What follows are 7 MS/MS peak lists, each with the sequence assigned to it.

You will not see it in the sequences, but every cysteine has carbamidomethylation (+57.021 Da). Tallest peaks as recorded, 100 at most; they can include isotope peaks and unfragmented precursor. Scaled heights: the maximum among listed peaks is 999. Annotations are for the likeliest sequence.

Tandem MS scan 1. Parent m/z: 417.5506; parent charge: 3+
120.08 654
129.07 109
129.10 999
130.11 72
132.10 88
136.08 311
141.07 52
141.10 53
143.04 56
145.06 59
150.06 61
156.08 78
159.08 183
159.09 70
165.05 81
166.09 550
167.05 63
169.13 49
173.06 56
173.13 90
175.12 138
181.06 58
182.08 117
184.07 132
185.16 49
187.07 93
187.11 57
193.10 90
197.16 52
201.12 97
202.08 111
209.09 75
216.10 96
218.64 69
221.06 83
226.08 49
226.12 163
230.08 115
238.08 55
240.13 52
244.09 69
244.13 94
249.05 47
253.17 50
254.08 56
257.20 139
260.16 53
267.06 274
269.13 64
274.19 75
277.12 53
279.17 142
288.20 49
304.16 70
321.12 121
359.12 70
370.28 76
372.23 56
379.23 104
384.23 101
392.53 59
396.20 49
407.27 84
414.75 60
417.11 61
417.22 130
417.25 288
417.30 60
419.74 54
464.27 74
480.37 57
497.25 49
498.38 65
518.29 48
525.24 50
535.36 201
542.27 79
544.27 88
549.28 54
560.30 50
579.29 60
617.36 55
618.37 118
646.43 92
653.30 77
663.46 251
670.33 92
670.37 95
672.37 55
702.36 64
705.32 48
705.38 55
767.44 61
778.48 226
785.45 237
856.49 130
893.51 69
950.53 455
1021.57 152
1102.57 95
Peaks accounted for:
y1: 166.09
y2: 279.17
y3: 407.27
y4: 535.36
y5: 663.46
y6: 778.48
y7: 893.51
y8: 950.53
y9: 1021.57
b2: 230.08
y5-NH3: 646.43
a2: 202.08
internal DAG: 244.09
internal DAGD: 359.12
internal KKL: 370.28
internal DKK: 372.23
internal KKKL: 498.38
F immonium: 120.08
Putative peptide: NDAGDDKKKLF (confidence 0.99)

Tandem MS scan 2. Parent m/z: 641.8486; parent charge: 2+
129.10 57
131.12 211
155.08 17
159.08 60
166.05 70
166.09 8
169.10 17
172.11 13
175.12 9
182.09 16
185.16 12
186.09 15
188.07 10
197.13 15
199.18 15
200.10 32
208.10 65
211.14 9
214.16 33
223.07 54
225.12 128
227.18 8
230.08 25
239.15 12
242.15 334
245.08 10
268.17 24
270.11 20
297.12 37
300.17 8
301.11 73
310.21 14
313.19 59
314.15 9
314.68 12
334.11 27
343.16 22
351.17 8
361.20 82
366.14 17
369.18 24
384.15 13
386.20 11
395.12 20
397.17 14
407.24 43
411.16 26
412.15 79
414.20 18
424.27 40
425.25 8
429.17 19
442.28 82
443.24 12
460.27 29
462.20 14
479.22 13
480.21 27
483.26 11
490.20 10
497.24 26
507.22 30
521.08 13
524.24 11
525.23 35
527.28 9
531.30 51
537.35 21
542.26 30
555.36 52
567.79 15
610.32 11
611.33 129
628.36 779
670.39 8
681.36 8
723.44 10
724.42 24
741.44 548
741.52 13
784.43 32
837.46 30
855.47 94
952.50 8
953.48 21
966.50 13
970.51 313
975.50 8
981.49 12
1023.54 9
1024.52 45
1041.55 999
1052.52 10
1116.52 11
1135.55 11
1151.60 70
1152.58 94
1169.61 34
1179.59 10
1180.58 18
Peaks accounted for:
y2: 361.20
y3: 460.27
y4: 531.30
y5: 628.36
y5 2+: 314.68
y6: 741.44
y8: 970.51
y9: 1041.55
y10: 1169.61
b2: 242.15
b3: 313.19
b5: 542.26
y3-NH3: 443.24
y5-NH3: 611.33
y6-NH3: 724.42
y8-H2O: 952.50
y8-NH3: 953.48
y9-H2O: 1023.54
y9-NH3: 1024.52
y10-H2O: 1151.60
y10-NH3: 1152.58
b2-NH3: 225.12
b5-H2O: 524.24
b5-NH3: 525.23
a2: 214.16
internal PA: 169.10
internal QA-CO: 172.11
internal AN: 186.09
internal QA: 200.10
internal LP: 211.14
internal ND: 230.08
internal PAV: 268.17
internal AND: 301.11
internal QAN: 314.15
internal NDL: 343.16
internal ANDL: 414.20
internal PAVR: 424.27
internal QAND: 429.17
Putative peptide: LQANDLPAVRW (confidence 0.99)

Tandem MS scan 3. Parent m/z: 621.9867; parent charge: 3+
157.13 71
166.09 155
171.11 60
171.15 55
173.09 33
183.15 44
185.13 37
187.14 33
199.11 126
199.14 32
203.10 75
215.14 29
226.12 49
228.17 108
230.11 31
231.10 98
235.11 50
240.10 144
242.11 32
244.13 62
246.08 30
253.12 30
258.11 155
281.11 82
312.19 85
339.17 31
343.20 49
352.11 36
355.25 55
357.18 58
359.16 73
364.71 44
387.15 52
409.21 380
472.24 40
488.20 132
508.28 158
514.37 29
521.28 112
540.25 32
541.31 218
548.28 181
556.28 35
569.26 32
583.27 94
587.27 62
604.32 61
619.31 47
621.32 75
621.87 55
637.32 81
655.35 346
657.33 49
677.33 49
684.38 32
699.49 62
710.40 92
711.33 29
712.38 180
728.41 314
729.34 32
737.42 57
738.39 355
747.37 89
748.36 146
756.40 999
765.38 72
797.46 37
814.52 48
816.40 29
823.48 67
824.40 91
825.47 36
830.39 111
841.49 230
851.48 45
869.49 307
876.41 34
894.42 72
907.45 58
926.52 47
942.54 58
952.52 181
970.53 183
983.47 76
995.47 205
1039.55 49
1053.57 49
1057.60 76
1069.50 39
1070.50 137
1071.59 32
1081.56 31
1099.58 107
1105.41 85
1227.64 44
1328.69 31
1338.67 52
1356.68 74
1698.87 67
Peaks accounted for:
y1: 166.09
y2: 281.11
y3: 409.21
y4: 508.28
y5: 637.32
y6: 765.38
y7: 894.42
y8: 995.47
b2: 199.14
b3: 355.25
b5: 541.31
b6: 655.35
b7: 756.40
b8: 869.49
b9: 970.53
b10: 1099.58
b11: 1227.64
b12: 1356.68
b15: 1698.87
y5-H2O: 619.31
y6-H2O: 747.37
y6-NH3: 748.36
y7-H2O: 876.41
y12-NH3 2+: 711.33
b7-H2O: 738.39
b8-H2O: 851.48
b9-H2O: 952.52
b10-H2O: 1081.56
b12-H2O: 1338.67
a2: 171.15
a7: 728.41
a8: 841.49
a9: 942.54
a10: 1071.59
a12: 1328.69
internal TL-CO: 187.14
internal TE-CO: 203.10
internal TL: 215.14
internal VK: 228.17
internal EQ-CO: 230.11
internal TE: 231.10
internal EQ-H2O: 240.10
internal KD: 244.13
internal EQ: 258.11
internal QEV-H2O: 339.17
internal VKD: 343.20
internal QEV: 357.18
internal TEQ: 359.16
internal EQE: 387.15
internal LTEQ: 472.24
internal TEQE: 488.20
Putative peptide: VVRADNTLTEQEVKDF (confidence 0.99)

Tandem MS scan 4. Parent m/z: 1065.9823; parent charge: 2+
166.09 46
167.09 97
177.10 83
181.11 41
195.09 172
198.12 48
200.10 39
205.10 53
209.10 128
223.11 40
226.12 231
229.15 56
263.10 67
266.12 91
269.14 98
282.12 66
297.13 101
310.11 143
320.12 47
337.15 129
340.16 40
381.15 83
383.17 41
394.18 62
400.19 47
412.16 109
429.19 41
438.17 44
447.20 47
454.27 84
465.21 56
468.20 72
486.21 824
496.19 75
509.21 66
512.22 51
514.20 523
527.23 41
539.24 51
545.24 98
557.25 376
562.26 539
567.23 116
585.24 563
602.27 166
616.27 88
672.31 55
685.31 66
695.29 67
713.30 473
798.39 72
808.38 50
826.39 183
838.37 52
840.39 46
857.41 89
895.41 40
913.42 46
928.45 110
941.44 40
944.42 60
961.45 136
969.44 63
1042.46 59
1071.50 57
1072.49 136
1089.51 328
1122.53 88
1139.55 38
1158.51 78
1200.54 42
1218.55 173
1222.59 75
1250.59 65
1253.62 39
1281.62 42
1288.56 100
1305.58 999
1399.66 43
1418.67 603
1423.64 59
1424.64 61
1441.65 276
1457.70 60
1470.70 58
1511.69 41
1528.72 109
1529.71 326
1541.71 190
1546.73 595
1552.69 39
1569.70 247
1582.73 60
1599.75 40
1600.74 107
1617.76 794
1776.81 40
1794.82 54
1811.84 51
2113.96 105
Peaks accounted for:
y1: 166.09
y2: 223.11
y4: 337.15
y5: 465.21
y6: 562.26
y9: 961.45
y10: 1089.51
y11: 1218.55
y12: 1305.58
y13: 1418.67
y14: 1546.73
y15: 1617.76
y17: 1811.84
b2: 205.10
b3: 320.12
b5: 514.20
b6: 585.24
b7: 713.30
b8: 826.39
b9: 913.42
b10: 1042.46
b13: 1441.65
b14: 1569.70
b16: 1794.82
y6-NH3: 545.24
y9-NH3: 944.42
y10-H2O: 1071.50
y10-NH3: 1072.49
y11-H2O: 1200.54
y12-NH3: 1288.56
y14-H2O: 1528.72
y14-NH3: 1529.71
y15-H2O: 1599.75
y15-NH3: 1600.74
b5-H2O: 496.19
b6-H2O: 567.23
b7-H2O: 695.29
b8-H2O: 808.38
b9-H2O: 895.41
b13-H2O: 1423.64
b14-NH3: 1552.69
b16-H2O: 1776.81
a2: 177.10
a5: 486.21
a6: 557.25
a7: 685.31
a8: 798.39
a14: 1541.71
internal GH-CO: 167.09
internal HA-CO: 181.11
internal GH: 195.09
internal QP-CO: 198.12
internal AQ: 200.10
internal HA: 209.10
internal QP: 226.12
internal FD: 263.10
internal GHA: 266.12
internal DGH: 310.11
internal PQGG: 340.16
internal DGHA: 381.15
internal GHAQ: 394.18
internal QRD: 400.19
b13-H2O iso1: 1424.64
Putative peptide: GFDGHAQISEQRDQPQGGGF (confidence 0.99)

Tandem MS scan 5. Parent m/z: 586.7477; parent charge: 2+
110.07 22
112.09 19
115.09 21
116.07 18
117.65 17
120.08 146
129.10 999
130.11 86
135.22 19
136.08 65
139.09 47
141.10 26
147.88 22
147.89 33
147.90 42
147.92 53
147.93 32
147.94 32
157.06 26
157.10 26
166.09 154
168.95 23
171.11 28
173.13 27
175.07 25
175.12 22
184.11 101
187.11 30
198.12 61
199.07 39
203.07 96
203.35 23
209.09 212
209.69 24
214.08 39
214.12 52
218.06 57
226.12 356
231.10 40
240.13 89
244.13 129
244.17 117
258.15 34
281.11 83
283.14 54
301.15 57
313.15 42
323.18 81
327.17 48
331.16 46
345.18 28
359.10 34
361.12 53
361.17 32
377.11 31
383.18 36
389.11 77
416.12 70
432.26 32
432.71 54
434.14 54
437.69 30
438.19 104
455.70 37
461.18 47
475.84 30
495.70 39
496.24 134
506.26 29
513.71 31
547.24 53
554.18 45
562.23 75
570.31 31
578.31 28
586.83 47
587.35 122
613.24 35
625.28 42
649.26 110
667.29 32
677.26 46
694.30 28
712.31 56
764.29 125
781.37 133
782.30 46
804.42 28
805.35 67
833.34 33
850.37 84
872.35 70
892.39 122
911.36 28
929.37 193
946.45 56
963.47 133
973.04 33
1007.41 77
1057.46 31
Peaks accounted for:
y1: 166.09
y2: 281.11
y4: 496.24
y5: 625.28
y6: 712.31
y7: 872.35
y8: 929.37
y9: 1057.46
b2: 244.13
b3: 301.15
b4: 461.18
b6: 677.26
b7: 805.35
b9: 1007.41
y6-H2O: 694.30
y8-H2O: 911.36
b2-H2O: 226.12
b3-H2O: 283.14
b8-H2O 2+: 437.69
b9-NH3 2+: 495.70
a6: 649.26
internal KSD-H2O: 313.15
internal SEK-H2O: 327.17
internal KSD: 331.16
internal SEK: 345.18
internal CSE-H2O: 359.10
internal CSE: 377.11
internal GCSE: 434.14
F immonium: 120.08
Putative peptide: DKGCSEKSDF (confidence 0.99)

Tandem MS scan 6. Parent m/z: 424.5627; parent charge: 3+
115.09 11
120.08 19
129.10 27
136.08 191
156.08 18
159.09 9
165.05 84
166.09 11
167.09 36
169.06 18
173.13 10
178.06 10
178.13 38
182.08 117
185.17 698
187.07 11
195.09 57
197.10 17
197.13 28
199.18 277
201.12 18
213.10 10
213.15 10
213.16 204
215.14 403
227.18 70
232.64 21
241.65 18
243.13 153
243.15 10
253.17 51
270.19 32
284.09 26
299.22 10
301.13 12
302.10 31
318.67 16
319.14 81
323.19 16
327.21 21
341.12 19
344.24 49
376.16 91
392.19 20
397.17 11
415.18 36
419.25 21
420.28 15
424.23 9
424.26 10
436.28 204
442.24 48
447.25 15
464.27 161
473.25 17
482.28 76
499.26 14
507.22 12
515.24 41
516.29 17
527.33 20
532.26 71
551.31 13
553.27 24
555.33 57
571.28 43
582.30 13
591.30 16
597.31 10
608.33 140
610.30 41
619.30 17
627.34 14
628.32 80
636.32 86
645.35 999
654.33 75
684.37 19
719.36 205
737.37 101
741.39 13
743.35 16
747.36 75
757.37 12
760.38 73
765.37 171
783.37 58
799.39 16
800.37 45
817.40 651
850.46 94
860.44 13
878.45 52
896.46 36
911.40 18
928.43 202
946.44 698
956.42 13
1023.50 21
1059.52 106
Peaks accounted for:
y1: 182.08
y2: 319.14
y3: 376.16
y4: 532.26
y5: 645.35
y6: 760.38
y7: 817.40
y8: 946.44
y9: 1059.52
b2: 213.16
b6: 627.34
y2-H2O: 301.13
y4-NH3: 515.24
y5-NH3: 628.32
y6-NH3: 743.35
y7-H2O: 799.39
y7-NH3: 800.37
y8-H2O: 928.43
a2: 185.17
internal GH-CO: 167.09
internal EG-H2O: 169.06
internal EG: 187.07
internal GH: 195.09
internal LL-CO: 199.18
internal LE-CO: 215.14
internal LL: 227.18
internal LE: 243.13
internal IR: 270.19
internal EGD-H2O: 284.09
internal EGD: 302.10
internal IRG: 327.21
internal LEGD: 415.18
internal GDIR: 442.24
internal IRGH: 464.27
Y immonium: 136.08
Putative peptide: VLLEGDIRGHY (confidence 0.99)

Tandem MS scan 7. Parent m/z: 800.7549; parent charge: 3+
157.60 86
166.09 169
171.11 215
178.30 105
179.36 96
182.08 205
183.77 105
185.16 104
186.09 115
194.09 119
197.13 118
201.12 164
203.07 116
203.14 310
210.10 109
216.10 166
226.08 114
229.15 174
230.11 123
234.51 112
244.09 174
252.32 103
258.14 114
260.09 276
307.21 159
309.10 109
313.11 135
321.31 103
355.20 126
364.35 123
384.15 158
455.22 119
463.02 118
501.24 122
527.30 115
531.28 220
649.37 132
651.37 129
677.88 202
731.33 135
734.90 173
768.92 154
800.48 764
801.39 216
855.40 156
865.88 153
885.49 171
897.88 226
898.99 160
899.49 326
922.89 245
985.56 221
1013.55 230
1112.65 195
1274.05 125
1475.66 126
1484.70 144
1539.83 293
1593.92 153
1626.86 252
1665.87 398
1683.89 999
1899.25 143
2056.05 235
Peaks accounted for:
y2: 203.14
b10: 1112.65
b12 2+: 649.37
b13 2+: 677.88
b14 2+: 734.90
b15: 1539.83
b16: 1626.86
b17: 1683.89
b18 2+: 898.99
b21: 2056.05
b3-H2O: 307.21
b17-H2O: 1665.87
internal ASG: 216.10
internal DGA: 244.09
internal SGI: 258.14
internal SDG: 260.09
b18 2+ iso1: 899.49
Putative peptide: KPVFQKDGLVNAGNASGISDGAAAL (confidence 0.90)

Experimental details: The biological source of the sample is Caenorhabditis elegans. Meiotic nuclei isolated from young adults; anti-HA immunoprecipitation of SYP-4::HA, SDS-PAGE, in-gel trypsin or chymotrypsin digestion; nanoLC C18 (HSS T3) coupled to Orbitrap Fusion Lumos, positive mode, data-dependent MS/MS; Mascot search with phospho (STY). The sample was digested using chymotrypsin.